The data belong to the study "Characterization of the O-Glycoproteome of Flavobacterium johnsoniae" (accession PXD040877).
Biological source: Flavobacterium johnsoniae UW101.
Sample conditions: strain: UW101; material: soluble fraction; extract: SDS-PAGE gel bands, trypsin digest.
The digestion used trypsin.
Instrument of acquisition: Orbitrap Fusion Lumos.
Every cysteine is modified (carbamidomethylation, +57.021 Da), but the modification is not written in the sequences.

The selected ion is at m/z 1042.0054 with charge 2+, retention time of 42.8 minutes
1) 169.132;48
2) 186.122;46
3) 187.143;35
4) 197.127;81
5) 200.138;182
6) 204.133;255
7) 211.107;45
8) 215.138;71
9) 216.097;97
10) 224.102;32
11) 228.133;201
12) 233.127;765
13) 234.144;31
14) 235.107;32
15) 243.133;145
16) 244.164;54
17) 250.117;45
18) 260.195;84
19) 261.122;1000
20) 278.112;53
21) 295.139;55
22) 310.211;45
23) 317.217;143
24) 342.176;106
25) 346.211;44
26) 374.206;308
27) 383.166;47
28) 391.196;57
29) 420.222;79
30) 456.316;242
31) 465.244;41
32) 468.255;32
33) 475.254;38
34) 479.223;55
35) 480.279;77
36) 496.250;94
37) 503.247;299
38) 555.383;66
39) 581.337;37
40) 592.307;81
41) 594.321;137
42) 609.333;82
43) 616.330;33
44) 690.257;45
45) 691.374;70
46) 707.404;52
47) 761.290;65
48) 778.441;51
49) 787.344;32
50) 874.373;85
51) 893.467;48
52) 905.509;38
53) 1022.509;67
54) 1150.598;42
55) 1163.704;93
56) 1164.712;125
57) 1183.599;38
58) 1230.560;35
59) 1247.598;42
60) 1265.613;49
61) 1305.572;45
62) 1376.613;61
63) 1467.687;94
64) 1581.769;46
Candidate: (+26)-SFIEISDDKEDAINYLGK
Posterior probability: 90%
Could also be: none
Mods: an acetaldehyde adduct on the N-terminus | Calculated monoisotopic mass: 2082.0157 Da | Precursor mass error: -9.3 ppm | Backbone bonds with an ion: 13 of 17 | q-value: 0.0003 | From protein: Pyrrolo-quinoline quinone repeat domain-containing protein (Fjoh_0237, A5FNF3) | Organism: Flavobacterium johnsoniae
Annotation:
1) 169.132;48 = none
2) 186.122;46 = y2-H2O
3) 187.143;35 = none
4) 197.127;81 = none
5) 200.138;182 = IN-CO internal
6) 204.133;255 = y2
7) 211.107;45 = none
8) 215.138;71 = IE-CO internal
9) 216.097;97 = none
10) 224.102;32 = none
11) 228.133;201 = IN internal
12) 233.127;765 = a2
13) 234.144;31 = none
14) 235.107;32 = none
15) 243.133;145 = IE internal
16) 244.164;54 = none
17) 250.117;45 = NY-CO internal
18) 260.195;84 = none
19) 261.122;1000 = b2
20) 278.112;53 = NY internal
21) 295.139;55 = none
22) 310.211;45 = none
23) 317.217;143 = y3
24) 342.176;106 = none
25) 346.211;44 = a3
26) 374.206;308 = b3
27) 383.166;47 = none
28) 391.196;57 = INY internal
29) 420.222;79 = none
30) 456.316;242 = none
31) 465.244;41 = none
32) 468.255;32 = none
33) 475.254;38 = a4
34) 479.223;55 = none
35) 480.279;77 = y4
36) 496.250;94 = none
37) 503.247;299 = b4
38) 555.383;66 = none
39) 581.337;37 = none
40) 592.307;81 = none
41) 594.321;137 = y5
42) 609.333;82 = none
43) 616.330;33 = b5
44) 690.257;45 = none
45) 691.374;70 = none
46) 707.404;52 = y6
47) 761.290;65 = none
48) 778.441;51 = y7
49) 787.344;32 = none
50) 874.373;85 = none
51) 893.467;48 = y8
52) 905.509;38 = none
53) 1022.509;67 = y9
54) 1150.598;42 = y10
55) 1163.704;93 = none
56) 1164.712;125 = none
57) 1183.599;38 = none
58) 1230.560;35 = none
59) 1247.598;42 = none
60) 1265.613;49 = none
61) 1305.572;45 = b11
62) 1376.613;61 = b12
63) 1467.687;94 = y13
64) 1581.769;46 = none